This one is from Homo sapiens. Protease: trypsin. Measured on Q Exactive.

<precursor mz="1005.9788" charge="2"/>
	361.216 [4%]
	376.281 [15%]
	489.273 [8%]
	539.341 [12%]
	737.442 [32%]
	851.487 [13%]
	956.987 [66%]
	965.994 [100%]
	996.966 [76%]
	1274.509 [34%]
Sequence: (+229.16)-MQQNGY(+79.97)ENPTYK(+229.16) (almost certain)
Mods: a TMT 6/10/11-plex tag on the N-terminus, phosphorylation on Y6 and a TMT 6/10/11-plex tag on K12; Molecular formula: C79[13C]8H134N19[15N]2O29PS; Calculated monoisotopic mass: 2009.9324 Da; Mass error: +5.3 ppm; Explained intensity: 72%; Order not shown by the fragments: Q3-E7, P9-T10
Assigned peaks:
ion	m/z
y1+	376.28
y2+	539.34
y4+	737.44
y5+	851.49
b1+	361.22
b2+	489.27
b8+	1274.51
precursor-H3PO4++	956.99
precursor-H2O++	996.97